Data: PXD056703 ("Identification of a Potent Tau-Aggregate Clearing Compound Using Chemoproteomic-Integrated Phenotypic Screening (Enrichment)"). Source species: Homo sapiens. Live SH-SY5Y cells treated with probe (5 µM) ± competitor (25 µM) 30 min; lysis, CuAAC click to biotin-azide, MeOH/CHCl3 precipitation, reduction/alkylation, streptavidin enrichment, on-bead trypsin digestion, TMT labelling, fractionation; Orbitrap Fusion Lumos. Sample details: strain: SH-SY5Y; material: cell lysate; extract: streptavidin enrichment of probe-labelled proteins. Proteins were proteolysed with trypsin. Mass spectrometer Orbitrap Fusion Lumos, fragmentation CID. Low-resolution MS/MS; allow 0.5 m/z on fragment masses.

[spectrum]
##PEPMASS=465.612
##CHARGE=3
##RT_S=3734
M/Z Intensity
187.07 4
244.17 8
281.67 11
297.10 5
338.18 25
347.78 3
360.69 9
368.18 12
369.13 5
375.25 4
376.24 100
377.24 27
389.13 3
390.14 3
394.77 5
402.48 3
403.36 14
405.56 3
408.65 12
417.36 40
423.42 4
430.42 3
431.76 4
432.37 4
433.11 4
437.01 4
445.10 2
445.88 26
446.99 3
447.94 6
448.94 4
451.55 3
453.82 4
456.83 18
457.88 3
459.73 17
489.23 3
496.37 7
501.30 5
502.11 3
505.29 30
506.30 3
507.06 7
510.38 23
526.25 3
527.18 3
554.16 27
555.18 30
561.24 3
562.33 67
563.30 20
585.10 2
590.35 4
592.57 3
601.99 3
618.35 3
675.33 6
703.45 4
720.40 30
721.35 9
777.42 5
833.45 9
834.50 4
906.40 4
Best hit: LLHDLQIGEK[TMT6plex]
How sure: very strong, 99%
Modifications: a TMT 6/10/11-plex tag on K10
Chemical formula: C60[13C]4H108N15[15N]O18
Calculated mass: 1393.8132 Da
Bond coverage: 4 of 9
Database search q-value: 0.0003
Protein: RNA-binding protein 25 (RBM25, P49756)
Precursor neutral mass: 1393.814 Da
Ion assignments:
376.24  y1
505.29  y2
562.33  y3
281.67  y3^2+
675.33  y4
338.18  y4^2+
720.40  b6
360.69  b6^2+
833.45  b7
417.36  b7^2+
445.88  b8^2+
510.38  b9^2+
459.73  precursor-H2O^3+
377.24  y1 13C
506.30  y2 13C
563.30  y3 13C
721.35  b6 13C
834.50  b7 13C